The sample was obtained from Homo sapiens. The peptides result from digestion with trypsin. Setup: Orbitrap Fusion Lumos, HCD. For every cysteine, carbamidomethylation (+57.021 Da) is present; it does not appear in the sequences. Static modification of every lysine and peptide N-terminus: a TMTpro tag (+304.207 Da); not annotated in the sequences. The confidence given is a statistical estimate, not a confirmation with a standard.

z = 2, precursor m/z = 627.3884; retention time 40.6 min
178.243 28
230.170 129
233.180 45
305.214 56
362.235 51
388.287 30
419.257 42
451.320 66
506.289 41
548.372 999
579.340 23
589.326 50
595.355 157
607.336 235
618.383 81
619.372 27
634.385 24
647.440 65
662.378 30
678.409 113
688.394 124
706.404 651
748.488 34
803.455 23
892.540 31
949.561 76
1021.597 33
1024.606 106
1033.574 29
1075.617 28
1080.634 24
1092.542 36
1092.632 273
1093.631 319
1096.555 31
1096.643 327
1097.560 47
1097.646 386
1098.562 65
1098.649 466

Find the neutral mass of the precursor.
1252.762 Da [(m/z − 1.00728) × 2].

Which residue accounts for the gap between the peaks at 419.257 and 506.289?
The residue mass of serine (S) is 87.032, which matches the gap of 87.032.

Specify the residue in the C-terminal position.
K, that is, lysine.

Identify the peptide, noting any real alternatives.
GGSTVPK - very high

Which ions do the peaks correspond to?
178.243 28 ?
230.170 129 ?
233.180 45 ?
305.214 56 cleaved tag
362.235 51 b1
388.287 30 ?
419.257 42 b2
451.320 66 y1
506.289 41 b3
548.372 999 y2
579.340 23 a4
589.326 50 b4-H2O
595.355 157 ?
607.336 235 b4
618.383 81 prec-H2O²⁺
619.372 27 ?
634.385 24 ?
647.440 65 y3
662.378 30 ?
678.409 113 a5
688.394 124 b5-H2O
706.404 651 b5
748.488 34 y4
803.455 23 b6
892.540 31 y6
949.561 76 ?
1021.597 33 ?
1024.606 106 ?
1033.574 29 ?
1075.617 28 ?
1080.634 24 ?
1092.542 36 ?
1092.632 273 ?
1093.631 319 ?
1096.555 31 ?
1096.643 327 ?
1097.560 47 ?
1097.646 386 ?
1098.562 65 ?
1098.649 466 ?